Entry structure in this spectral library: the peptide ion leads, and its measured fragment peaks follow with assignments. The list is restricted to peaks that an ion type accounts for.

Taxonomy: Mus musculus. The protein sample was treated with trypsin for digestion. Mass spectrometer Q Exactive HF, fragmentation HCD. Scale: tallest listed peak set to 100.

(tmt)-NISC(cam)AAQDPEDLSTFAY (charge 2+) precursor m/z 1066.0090
120.0809 39 immonium F
182.0811 7 y1+
230.1702 36 cleaved tag
324.1187 10 int. DPE-H2O
342.1291 100 int. DPE
344.2121 7 b1+
429.3020 5 a2+
457.1560 10 int. DPED
457.2976 21 b2+
544.3297 21 b3+
676.3664 7 a4+
704.3595 11 b4+
775.3970 43 b5+
846.4329 33 b6+
974.4933 23 b7+
1072.4878 5 b8-NH3+
1089.5178 59 b8+
Chance of being right: 90%

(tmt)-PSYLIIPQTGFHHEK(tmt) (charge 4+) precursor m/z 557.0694
120.0810 15 immonium F
136.0757 5 immonium Y
198.1238 8 int. PQ-CO
226.1186 14 int. PQ
230.1703 38 cleaved tag
239.1138 2 int. HE-CO
267.1087 3 int. HE
275.1252 4 int. HH
321.6925 7 y3++
376.2752 34 y1+
386.2601 5 a2+
390.2223 2 y4++
414.2544 23 b2+
443.2034 5 int. TGFH
487.3073 5 y2-H2O+
492.2671 3 y6++
505.3183 41 y2+
542.7906 6 y7++
549.3236 25 a3+
559.3079 8 b3-H2O+
577.3183 75 b3+
597.8154 5 y8-H2O++
598.3060 5 y8-NH3++
642.3773 47 y3+
655.3474 14 y9++
662.4077 15 a4+
668.3170 6 int. PQTGFH
690.4026 100 b4+
775.4895 7 a5+
779.4351 10 y4+
803.4868 37 b5+
Chance of being right: 99%

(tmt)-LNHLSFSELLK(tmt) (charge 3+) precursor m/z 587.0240
120.0811 22 immonium F
189.0870 3 int. SE-CO
201.1236 4 int. LS
207.1130 11 int. SF-CO
217.0822 4 int. SE
230.1704 73 cleaved tag
235.1077 6 int. SF
252.1093 2 int. NH
297.6817 16 b3++
304.1295 3 int. SFS-H2O
315.2593 11 a1+
322.1392 3 int. SFS
330.1660 3 int. SEL
343.2541 23 b1+
354.2249 2 b4++
376.2753 55 y1+
388.7343 9 b5-H2O++
397.7404 7 b5++
429.3019 8 a2+
457.2972 100 b2+
489.3597 41 y2+
566.3615 33 a3+
577.3299 9 b3-NH3+
594.3569 60 b3+
602.4452 10 y3+
707.4391 6 b4+
731.4854 8 y4+
818.5171 8 y5+
1052.6229 2 y7+
Chance of being right: 99%

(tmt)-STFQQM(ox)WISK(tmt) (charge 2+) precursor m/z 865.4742
120.0811 7 immonium F
159.0917 15 immonium W
230.1704 100 cleaved tag
257.1246 2 int. QQ
276.1340 3 int. FQ
289.2071 9 a1+
317.2015 18 b1+
376.2748 24 y1+
390.2545 13 a2+
400.2384 5 b2-H2O+
418.2493 29 b2+
463.3078 51 y2+
537.3231 15 a3+
547.3076 2 b3-H2O+
565.3187 23 b3+
576.3920 29 y3+
665.3841 12 a4+
693.3773 32 b4+
745.4437 2 y4-NH3+
762.4730 21 y4+
793.4430 14 a5+
821.4360 36 b5+
833.4724 3 p-CH4SO++
845.5085 15 y5-CH4SO+
904.4732 20 b6-CH4SO+
968.4747 2 b6+
973.5660 7 y6-CH4SO+
1090.5518 16 b7-CH4SO+
1101.6257 2 y7-CH4SO+
1203.6364 7 b8-CH4SO+
Chance of being right: 99%

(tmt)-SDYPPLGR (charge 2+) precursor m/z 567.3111
136.0758 24 immonium Y
158.0925 16 y1-NH3+
175.1191 41 y1+
183.1494 7 int. PL-CO
195.1128 4 int. PP
211.1444 6 int. PL
215.1141 5 y2-NH3+
230.1704 49 cleaved tag
232.1406 9 y2+
233.1285 6 int. YP-CO
261.1234 6 int. YP
268.1659 3 int. PLG
289.2076 8 a1+
308.1968 6 int. PPL
317.2020 8 b1+
365.2181 6 int. PPLG
414.2185 4 b2-H2O+
425.2509 11 y4-NH3+
432.2292 100 b2+
442.2774 13 y4+
522.3037 22 y5-NH3+
539.3301 27 y5+
595.2927 95 b3+
685.3670 4 y6-NH3+
692.3451 10 b4+
702.3936 65 y6+
817.4200 3 y7+
Chance of being right: 99%